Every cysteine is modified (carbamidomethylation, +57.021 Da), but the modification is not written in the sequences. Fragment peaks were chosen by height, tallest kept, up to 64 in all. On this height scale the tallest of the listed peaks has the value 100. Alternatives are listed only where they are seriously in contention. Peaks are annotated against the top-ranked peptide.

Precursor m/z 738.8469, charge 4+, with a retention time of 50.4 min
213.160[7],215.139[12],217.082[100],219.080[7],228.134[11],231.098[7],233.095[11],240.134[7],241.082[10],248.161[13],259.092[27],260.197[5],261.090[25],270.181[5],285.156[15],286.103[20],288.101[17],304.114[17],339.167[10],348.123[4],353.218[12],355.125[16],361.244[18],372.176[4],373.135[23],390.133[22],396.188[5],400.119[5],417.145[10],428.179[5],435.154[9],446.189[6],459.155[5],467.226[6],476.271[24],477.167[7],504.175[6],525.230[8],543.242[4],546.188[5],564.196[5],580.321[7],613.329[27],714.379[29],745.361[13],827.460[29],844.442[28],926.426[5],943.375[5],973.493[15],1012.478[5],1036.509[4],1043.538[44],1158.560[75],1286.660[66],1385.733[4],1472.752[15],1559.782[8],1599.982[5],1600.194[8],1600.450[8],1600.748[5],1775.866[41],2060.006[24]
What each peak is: 248.161 [y2] | 361.244 [y3] | 476.271 [y4] | 613.329 [y5] | 714.379 [y6] | 827.460 [y7] | 1043.538 [y9] | 1158.560 [y10] | 1286.660 [y11] | 1385.733 [y12] | 1472.752 [y13] | 1559.782 [y14] | 1775.866 [y16] | 973.493 [y18++] | 2060.006 [y19] | 217.082 [b2] | 304.114 [b3] | 286.103 [b3-H2O] | 373.135 [b4-H2O] | 504.175 [b5-H2O] | 215.139 [int LT] | 219.080 [int SM] | 228.134 [int LN] | 231.098 [int EE-CO] | 233.095 [int ME-CO] | 241.082 [int EE-H2O] | 259.092 [int EE] | 261.090 [int ME] | 285.156 [int LNG] | 348.123 [int SME] | 372.176 [int EEL] | 390.133 [int MEE] | 435.154 [int ESSM] | 467.226 [int LTHD] | 477.167 [int SMEE]
Best hit: SESSMEELNGIDTSSVKDSELTHDLTK
Conf.: almost certain
Modifications: none
Monoisotopic mass: 2951.3554 Da
Precursor error: +1.1 ppm
Explained intensity: 77%
Backbone bonds with an ion: 17 of 26
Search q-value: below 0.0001
Protein: Mucin-5AC-like (G4VSD6)
Protein positions: 62-88

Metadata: The sample was taken from Schistosoma mansoni. Recorded for this sample: material: esophageal fragment; time: adult, 45 days after mouse infection. The protease used was trypsin.